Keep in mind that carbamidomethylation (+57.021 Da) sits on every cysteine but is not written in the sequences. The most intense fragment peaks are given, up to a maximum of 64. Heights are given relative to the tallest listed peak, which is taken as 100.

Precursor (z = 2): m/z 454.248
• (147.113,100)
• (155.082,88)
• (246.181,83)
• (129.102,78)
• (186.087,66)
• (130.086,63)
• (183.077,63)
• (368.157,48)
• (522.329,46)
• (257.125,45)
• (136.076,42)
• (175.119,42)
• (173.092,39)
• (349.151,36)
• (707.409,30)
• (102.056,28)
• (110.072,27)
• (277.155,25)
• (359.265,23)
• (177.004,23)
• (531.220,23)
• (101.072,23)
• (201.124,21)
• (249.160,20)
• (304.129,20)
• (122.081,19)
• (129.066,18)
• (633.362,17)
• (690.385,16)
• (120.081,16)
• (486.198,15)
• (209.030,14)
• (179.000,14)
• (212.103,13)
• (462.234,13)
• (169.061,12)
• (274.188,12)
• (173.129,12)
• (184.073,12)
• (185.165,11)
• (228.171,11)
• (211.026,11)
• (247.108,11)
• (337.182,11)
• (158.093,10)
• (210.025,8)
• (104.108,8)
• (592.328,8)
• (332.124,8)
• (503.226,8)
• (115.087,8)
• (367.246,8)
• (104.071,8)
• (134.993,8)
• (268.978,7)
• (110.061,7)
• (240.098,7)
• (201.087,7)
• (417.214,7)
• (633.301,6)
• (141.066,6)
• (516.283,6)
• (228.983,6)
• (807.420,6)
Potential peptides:
#1 EAGQYIVK | very strong, 99%
Modified residues: none
Calculated monoisotopic mass: 906.4811 Da
Cleavages seen: 5 of 7
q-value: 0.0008
Precursor neutral mass: 906.481 Da
What each peak is: 147.113 is y1 | 246.181 is y2 | 359.265 is y3 | 522.329 is y4 | 707.409 is y6 | 201.087 is b2 | 129.102 is y1-H2O | 130.086 is y1-NH3 | 228.171 is y2-H2O | 633.362 is y5-NH3 | 690.385 is y6-NH3 | 183.077 is b2-H2O | 240.098 is b3-H2O | 368.157 is b4-H2O | 531.220 is b5-H2O | 102.056 is a1 | 173.092 is a2 | 129.066 is int(AG) | 158.093 is int(GQ-CO) | 186.087 is int(GQ) | 249.160 is int(YI-CO) | 257.125 is int(AGQ) | 277.155 is int(YI) | 349.151 is int(GQY) | 462.234 is int(GQYI) | 101.072 is Q immonium | 136.076 is Y immonium

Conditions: The sample was obtained from Macrostomum lignano. Sample details: strain: DV1. The protease used was trypsin. Fragment spectra were generated by HCD and measured on Q Exactive.